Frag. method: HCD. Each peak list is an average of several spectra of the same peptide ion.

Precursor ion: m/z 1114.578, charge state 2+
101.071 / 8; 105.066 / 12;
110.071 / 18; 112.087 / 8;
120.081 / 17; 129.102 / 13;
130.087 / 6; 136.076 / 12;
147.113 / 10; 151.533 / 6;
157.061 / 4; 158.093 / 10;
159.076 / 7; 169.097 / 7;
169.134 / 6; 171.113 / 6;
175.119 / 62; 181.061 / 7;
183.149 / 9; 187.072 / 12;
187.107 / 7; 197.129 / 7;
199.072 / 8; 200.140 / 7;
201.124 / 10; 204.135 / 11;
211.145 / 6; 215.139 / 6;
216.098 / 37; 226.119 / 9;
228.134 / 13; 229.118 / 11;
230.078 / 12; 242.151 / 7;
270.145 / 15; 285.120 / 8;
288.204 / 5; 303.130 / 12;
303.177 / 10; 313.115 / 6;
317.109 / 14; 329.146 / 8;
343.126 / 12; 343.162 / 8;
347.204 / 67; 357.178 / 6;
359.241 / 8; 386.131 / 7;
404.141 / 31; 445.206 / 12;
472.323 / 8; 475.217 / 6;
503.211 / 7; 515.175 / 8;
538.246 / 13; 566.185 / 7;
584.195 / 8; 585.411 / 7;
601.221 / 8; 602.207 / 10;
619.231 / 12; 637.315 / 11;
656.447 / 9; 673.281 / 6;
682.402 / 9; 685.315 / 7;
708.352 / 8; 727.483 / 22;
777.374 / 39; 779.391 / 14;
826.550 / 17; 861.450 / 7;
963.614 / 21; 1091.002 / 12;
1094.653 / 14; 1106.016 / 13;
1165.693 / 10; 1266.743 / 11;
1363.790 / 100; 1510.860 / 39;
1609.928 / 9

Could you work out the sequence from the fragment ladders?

The neutral mass calculated from the precursor m/z 1114.578 and charge 2+ is 2227.141 Da.

Series: y; read from: C-terminus; start: water plus a proton (19.018):
y1 175.119: +156.101 = R
y2 288.204: +113.085 = L/I
y3 359.241: +71.037 = A
y4 472.323: +113.082 = L/I
y5 585.411: +113.088 = L/I
y6 656.447: +71.036 = A
y7 727.483: +71.036 = A
y8 826.550: +99.067 = V
y9 963.614: +137.064 = H
y10 1094.653: +131.039 = M
y11 1165.693: +71.040 = A
y12 1266.743: +101.050 = T
y13 1363.790: +97.047 = P
y14 1510.860: +147.070 = F
y15 1609.928: +99.068 = V
From: last y ion; to: whole peptide (MH+); difference: 618.22 = a stretch that the mass alone does not identify

Reading from the N-terminal end, the b series starts at a proton (1.007):
b2 216.098: +215.091 = maybe N + T, or Q + S; order not shown
b3 303.130: +87.032 = S
b? 619.231: +316.101 = a stretch that the mass alone does not identify

Partial sequence: <gap 215.091>S<gap 316.101>VFPTAMHVAALLALR. L = Leu or Ile.

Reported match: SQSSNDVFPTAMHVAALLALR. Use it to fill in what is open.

The gap of 215.091 is SQ, calculated 215.091.
The gap of 316.101 is SND, calculated 316.102.
Total: 2227.142 Da calculated, 2227.141 Da from the precursor.

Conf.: 0.99
Peak annotations:
101.07	imm. Q
110.07	imm. H
112.09	imm. R-17
120.08	imm. F
158.09	y1-17
171.11	VA internal
175.12	y1
199.07	b2-17
216.10	b2
230.08	ND internal
242.15	VAA internal
270.15	PTA internal
285.12	b3-18
288.20	y2
303.13	b3
317.11	SND internal
329.15	NDV internal
359.24	y3
404.14	SSND internal
472.32	y4
538.25	PTAMH internal
585.41	y5
601.22	b6-18
602.21	b6-17
619.23	b6
637.32	PTAMHV internal
656.45	y6
682.40	y13^2
727.48	y7
826.55	y8
963.61	y9
1094.65	y10
1165.69	y11
1266.74	y12
1363.79	y13
1510.86	y14
1609.93	y15